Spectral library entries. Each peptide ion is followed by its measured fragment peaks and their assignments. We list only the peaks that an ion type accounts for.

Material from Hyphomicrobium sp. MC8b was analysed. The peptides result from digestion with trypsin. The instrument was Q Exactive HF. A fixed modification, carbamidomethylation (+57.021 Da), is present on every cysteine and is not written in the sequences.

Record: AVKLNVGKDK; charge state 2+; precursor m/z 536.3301
84.081 / 40.18 Imm-K-NH3
129.102 / 100.00 y1-H2O
130.086 / 6.16 y1-NH3
143.118 / 36.41 a2
147.113 / 10.50 y1
171.113 / 7.33 b2
262.140 / 8.62 y2
412.292 / 3.18 b4
442.271 / 7.60 y8-H2O²⁺
442.767 / 2.44 y8-NH3²⁺
447.255 / 9.57 y4
451.276 / 6.92 y8²⁺
546.325 / 7.23 y5
643.342 / 2.94 y6-NH3
660.367 / 15.26 y6
773.453 / 22.71 y7
901.547 / 6.37 y8
Confidence: very high, 99%

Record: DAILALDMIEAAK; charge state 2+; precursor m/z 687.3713
104.053 / 14.83 Imm-M
129.102 / 27.88 y1-H2O
147.112 / 19.07 y1
157.133 / 12.98 AI-CO internal
159.076 / 24.79 a2
185.128 / 15.97 AI internal
187.071 / 55.42 b2
199.180 / 16.80 IL-CO internal
218.149 / 11.80 y2
227.175 / 10.21 IL internal
229.119 / 8.94 LD internal
243.132 / 11.27 IE internal
247.074 / 11.07 DM internal
272.159 / 22.86 a3
289.186 / 29.37 y3
300.155 / 100.00 b3
314.171 / 11.61 IEA internal
360.157 / 16.13 LDM internal
400.219 / 9.60 y4-H2O
413.240 / 18.98 b4
418.230 / 23.17 y4
431.194 / 10.34 ALDM internal
531.313 / 14.58 y5
662.352 / 19.38 y6
777.380 / 21.84 y7
890.465 / 25.07 y8
961.501 / 36.16 y9
1074.581 / 21.86 y10
Confidence: very high, 99%

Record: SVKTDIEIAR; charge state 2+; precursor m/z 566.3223
84.045 / 3.68 Imm-E-H2O
84.081 / 100.00 Imm-K-NH3
86.097 / 13.27 Imm-L/I
175.119 / 44.09 y1
229.129 / 4.11 y2-NH3
246.155 / 4.54 y2
359.240 / 27.11 y3
416.252 / 4.31 b4
488.281 / 14.50 y4
601.366 / 91.14 y5
716.394 / 42.34 y6
Confidence: very high, 99%

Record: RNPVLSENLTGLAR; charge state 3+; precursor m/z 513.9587
157.133 / 46.26 LA-CO internal
158.092 / 22.95 y1-NH3
159.077 / 9.88 TG internal
171.113 / 14.44 GL internal
175.119 / 100.00 y1
185.129 / 17.38 LA internal
229.129 / 23.80 y2-NH3
246.156 / 43.58 y2
271.151 / 61.04 b2
416.261 / 63.38 y4
439.280 / 33.28 a4
467.271 / 50.34 b4
517.308 / 91.65 y5
552.357 / 21.36 a5
580.353 / 31.54 b5
649.376 / 24.22 b6-H2O
667.386 / 21.36 b6
744.433 / 23.41 y7
768.433 / 19.95 a7
796.430 / 35.38 b7
882.476 / 17.08 a8
910.474 / 38.11 b8
Confidence: very high, 99%

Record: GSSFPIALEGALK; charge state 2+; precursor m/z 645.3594
102.055 / 3.70 Imm-E
120.081 / 100.00 Imm-F
129.102 / 21.75 y1-H2O
130.086 / 10.66 y1-NH3
145.060 / 9.82 b2
147.112 / 14.25 y1
157.133 / 3.03 IA-CO internal
183.149 / 36.94 PI-CO internal
185.128 / 7.19 IA internal
211.144 / 19.69 PI internal
214.082 / 35.60 b3-H2O
232.093 / 3.43 b3
258.109 / 3.49 EGA internal
260.196 / 8.44 y2
282.181 / 24.37 PIA internal
388.256 / 18.07 y4
395.263 / 7.34 PIAL internal
517.296 / 15.95 y5
581.331 / 3.88 PIALEG internal
630.383 / 11.35 y6
701.420 / 39.48 y7
814.500 / 16.92 y8
911.552 / 44.68 y9
Confidence: very high, 99%